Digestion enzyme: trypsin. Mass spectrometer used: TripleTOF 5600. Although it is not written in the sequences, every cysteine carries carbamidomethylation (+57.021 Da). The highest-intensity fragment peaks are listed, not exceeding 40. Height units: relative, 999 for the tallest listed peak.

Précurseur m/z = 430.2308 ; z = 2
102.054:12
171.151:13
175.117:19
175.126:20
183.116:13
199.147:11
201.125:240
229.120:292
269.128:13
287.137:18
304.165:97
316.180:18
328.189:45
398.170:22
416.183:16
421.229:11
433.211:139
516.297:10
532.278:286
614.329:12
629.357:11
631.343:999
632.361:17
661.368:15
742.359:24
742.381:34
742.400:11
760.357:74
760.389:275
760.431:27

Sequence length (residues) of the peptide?
Residues: 7.

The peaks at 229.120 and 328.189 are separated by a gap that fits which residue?
Spacing 99.069 -> valine (V), residue mass 99.068.

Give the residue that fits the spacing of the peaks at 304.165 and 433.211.
The gap equals 129.046 and corresponds to glutamate (E), which has a residue mass of 129.043.

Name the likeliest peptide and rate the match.
VEVVEER
Certainty: 0.99
Other possibilities: nothing close

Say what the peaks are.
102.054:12 n/a
171.151:13 internal VV-CO
175.117:19 y1
175.126:20 n/a
183.116:13 n/a
199.147:11 internal VV
201.125:240 a2
229.120:292 b2
269.128:13 n/a
287.137:18 y2-NH3
304.165:97 y2
316.180:18 y5 2+
328.189:45 b3
398.170:22 n/a
416.183:16 y3-NH3
421.229:11 prec-H2O 2+
433.211:139 y3
516.297:10 n/a
532.278:286 y4
614.329:12 y5-NH3
629.357:11 n/a
631.343:999 y5
632.361:17 n/a
661.368:15 n/a
742.359:24 n/a
742.381:34 y6-H2O
742.400:11 n/a
760.357:74 n/a
760.389:275 y6
760.431:27 n/a

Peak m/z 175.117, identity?
Assignment for m/z 175.117: y1, i.e. the last residue (R), charge 1+.

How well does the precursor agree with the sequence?
Calculated m/z: 430.2296; error: +2.7 ppm.

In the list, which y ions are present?
y1, y2, y3, y4, y5 and y6.